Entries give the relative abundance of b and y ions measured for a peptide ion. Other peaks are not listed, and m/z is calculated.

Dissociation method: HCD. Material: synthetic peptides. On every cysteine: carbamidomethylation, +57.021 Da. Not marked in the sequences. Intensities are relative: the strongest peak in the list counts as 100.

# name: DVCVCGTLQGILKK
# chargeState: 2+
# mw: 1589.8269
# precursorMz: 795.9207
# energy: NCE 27
m/z & intensidade & atribuição \\
147.1128 & 14.4 & y1 \\
215.1026 & 10.9 & b2 \\
275.2078 & 15.9 & y2 \\
375.1333 & 63.2 & b3 \\
388.2918 & 22.0 & y3 \\
474.2017 & 20.5 & b4 \\
558.3973 & 11.7 & y5 \\
559.3235 & 9.1 & y10²⁺ \\
608.8577 & 11.0 & y11²⁺ \\
634.2324 & 3.4 & b5 \\
686.4559 & 10.1 & y6 \\
688.8730 & 100.0 & y12²⁺ \\
691.2538 & 3.1 & b6 \\
738.4073 & 22.6 & y13²⁺ \\
799.5400 & 11.0 & y7 \\
900.5877 & 8.9 & y8 \\
957.6091 & 47.2 & y9 \\
1033.4441 & 2.7 & b9 \\
1090.4656 & 4.0 & b10 \\
1117.6398 & 96.6 & y10 \\
1203.5497 & 9.0 & b11 \\
1216.7083 & 32.6 & y11 \\
1316.6337 & 7.6 & b12 \\
1376.7389 & 11.1 & y12 \\
END

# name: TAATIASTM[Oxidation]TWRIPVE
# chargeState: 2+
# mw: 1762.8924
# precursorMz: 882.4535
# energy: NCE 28
m/z & intensidade & atribuição \\
148.0604 & 6.1 & y1 \\
173.0921 & 28.6 & b2 \\
244.1292 & 27.9 & b3 \\
247.1288 & 7.1 & y2 \\
344.1816 & 99.7 & y3 \\
345.1768 & 47.4 & b4 \\
457.2657 & 18.8 & y4 \\
458.2609 & 20.1 & b5 \\
529.2980 & 11.3 & b6 \\
613.3668 & 34.5 & y5 \\
616.3301 & 10.5 & b7 \\
653.8267 & 4.3 & y11²⁺ \\
654.3243 & 11.5 & b12²⁺ \\
710.3687 & 4.8 & y12²⁺ \\
710.8663 & 3.8 & b13²⁺ \\
717.3777 & 3.2 & b8 \\
759.3927 & 7.9 & b14²⁺ \\
799.4461 & 20.0 & y6 \\
808.9269 & 7.0 & b15²⁺ \\
900.4938 & 20.9 & y7 \\
1047.5292 & 22.1 & y8 \\
1148.5769 & 61.6 & y9 \\
1235.6089 & 94.1 & y10 \\
1306.6460 & 100.0 & y11 \\
1307.6412 & 55.3 & b12 \\
1419.7301 & 18.5 & y12 \\
1420.7253 & 65.2 & b13 \\
1520.7777 & 8.0 & y13 \\
END

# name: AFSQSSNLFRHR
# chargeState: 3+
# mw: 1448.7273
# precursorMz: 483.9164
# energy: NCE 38
m/z & intensidade & atribuição \\
175.1190 & 52.4 & y1 \\
219.1128 & 15.0 & b2 \\
306.1448 & 1.9 & b3 \\
312.1779 & 12.8 & y2 \\
364.7194 & 3.3 & y5²⁺ \\
421.7408 & 1.8 & y6²⁺ \\
465.2568 & 8.2 & y7²⁺ \\
468.2790 & 1.3 & y3 \\
508.7729 & 31.6 & y8²⁺ \\
572.8021 & 18.2 & y9²⁺ \\
616.3182 & 100.0 & y10²⁺ \\
689.8524 & 7.1 & y11²⁺ \\
982.4629 & 1.5 & b9 \\
1016.5385 & 2.0 & y8 \\
END

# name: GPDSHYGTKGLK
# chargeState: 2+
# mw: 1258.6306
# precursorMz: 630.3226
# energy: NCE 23
m/z & intensidade & atribuição \\
147.1128 & 24.5 & y1 \\
270.1085 & 14.7 & b3 \\
317.2183 & 33.5 & y3 \\
494.1994 & 38.1 & b5 \\
495.7720 & 100.0 & y9²⁺ \\
553.2855 & 53.0 & y10²⁺ \\
557.2698 & 28.5 & b11²⁺ \\
601.8118 & 9.7 & y11²⁺ \\
603.3824 & 28.2 & y6 \\
657.2627 & 19.8 & b6 \\
766.4457 & 43.4 & y7 \\
943.4268 & 26.1 & b9 \\
1113.5323 & 30.6 & b11 \\
END

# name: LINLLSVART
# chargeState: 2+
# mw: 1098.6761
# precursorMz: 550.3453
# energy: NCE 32
m/z & intensidade & atribuição \\
120.0655 & 3.1 & y1 \\
227.1754 & 29.2 & b2 \\
341.2183 & 51.4 & b3 \\
347.2037 & 5.2 & y3 \\
446.2722 & 9.4 & y4 \\
454.3024 & 7.0 & b4 \\
533.3042 & 57.5 & y5 \\
646.3882 & 87.2 & y6 \\
759.4723 & 27.8 & y7 \\
873.5153 & 100.0 & y8 \\
986.5993 & 5.4 & y9 \\
END

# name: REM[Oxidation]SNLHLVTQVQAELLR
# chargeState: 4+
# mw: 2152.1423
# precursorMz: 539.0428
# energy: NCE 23
m/z & intensidade & atribuição \\
175.1190 & 6.5 & y1 \\
288.2030 & 7.1 & y2 \\
301.1870 & 4.2 & y5²⁺ \\
365.2163 & 8.0 & y6²⁺ \\
401.2871 & 10.2 & y3 \\
414.7505 & 4.5 & y7²⁺ \\
442.5592 & 4.0 & b11³⁺ \\
475.5820 & 8.9 & b12³⁺ \\
499.2478 & 5.0 & b8²⁺ \\
518.2682 & 6.6 & b13³⁺ \\
530.3297 & 24.8 & y4 \\
541.9472 & 7.5 & b14³⁺ \\
548.7820 & 19.6 & b9²⁺ \\
599.3058 & 20.0 & b10²⁺ \\
601.3668 & 78.6 & y5 \\
663.3351 & 100.0 & b11²⁺ \\
666.3543 & 3.6 & y17³⁺ \\
712.8694 & 48.6 & b12²⁺ \\
729.4254 & 37.1 & y6 \\
776.8987 & 11.1 & b13²⁺ \\
812.4172 & 2.8 & b14²⁺ \\
828.4938 & 3.5 & y7 \\
876.9385 & 1.4 & b15²⁺ \\
END

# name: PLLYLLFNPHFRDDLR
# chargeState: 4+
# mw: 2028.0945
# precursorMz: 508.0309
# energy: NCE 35
m/z & intensidade & atribuição \\
175.1190 & 12.6 & y1 \\
211.1441 & 46.5 & b2 \\
288.2030 & 100.0 & y2 \\
324.2282 & 35.6 & b3 \\
352.5175 & 12.3 & y8³⁺ \\
403.2299 & 8.2 & y3 \\
479.7463 & 11.8 & y7²⁺ \\
487.2915 & 24.9 & b4 \\
528.2727 & 54.6 & y8²⁺ \\
585.2941 & 34.8 & y9²⁺ \\
600.3755 & 25.3 & b5 \\
658.8284 & 51.1 & y10²⁺ \\
713.4596 & 11.0 & b6 \\
715.3704 & 31.2 & y11²⁺ \\
771.9124 & 20.1 & y12²⁺ \\
853.4441 & 25.0 & y13²⁺ \\
END

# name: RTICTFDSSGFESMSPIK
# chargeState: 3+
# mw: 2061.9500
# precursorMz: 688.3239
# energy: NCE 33
m/z & intensidade & atribuição \\
147.1128 & 83.8 & y1 \\
260.1969 & 25.3 & y2 \\
357.2496 & 84.3 & y3 \\
371.2401 & 41.5 & b3 \\
444.2816 & 54.9 & y4 \\
531.2708 & 41.1 & b4 \\
632.3185 & 84.5 & b5 \\
662.3542 & 100.0 & y6 \\
779.3868 & 61.3 & b6 \\
791.3968 & 78.0 & y7 \\
894.4138 & 99.2 & b7 \\
938.4652 & 43.0 & y8 \\
981.4459 & 25.2 & b8 \\
995.4866 & 59.4 & y9 \\
1082.5187 & 37.1 & y10 \\
1125.4994 & 74.7 & b10 \\
1169.5507 & 12.4 & y11 \\
1272.5677 & 9.4 & b11 \\
1284.5776 & 8.1 & y12 \\
END

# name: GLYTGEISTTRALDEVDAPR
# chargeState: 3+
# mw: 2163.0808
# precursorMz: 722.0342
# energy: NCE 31
m/z & intensidade & atribuição \\
171.1128 & 13.1 & b2 \\
175.1190 & 11.9 & y1 \\
272.1717 & 4.2 & y2 \\
334.1761 & 12.0 & b3 \\
343.2088 & 38.7 & y3 \\
435.2238 & 9.3 & b4 \\
458.2358 & 6.3 & y4 \\
557.3042 & 7.2 & y5 \\
571.3016 & 8.1 & y10²⁺ \\
621.8255 & 3.4 & y11²⁺ \\
672.3493 & 10.2 & y12²⁺ \\
686.3468 & 17.1 & y6 \\
715.8654 & 47.5 & y13²⁺ \\
772.4073 & 32.2 & y14²⁺ \\
801.3737 & 8.7 & y7 \\
836.9286 & 15.7 & y15²⁺ \\
865.4394 & 100.0 & y16²⁺ \\
915.9633 & 91.4 & y17²⁺ \\
985.4949 & 3.7 & y9 \\
997.4949 & 41.5 & y18²⁺ \\
1141.5961 & 4.0 & y10 \\
END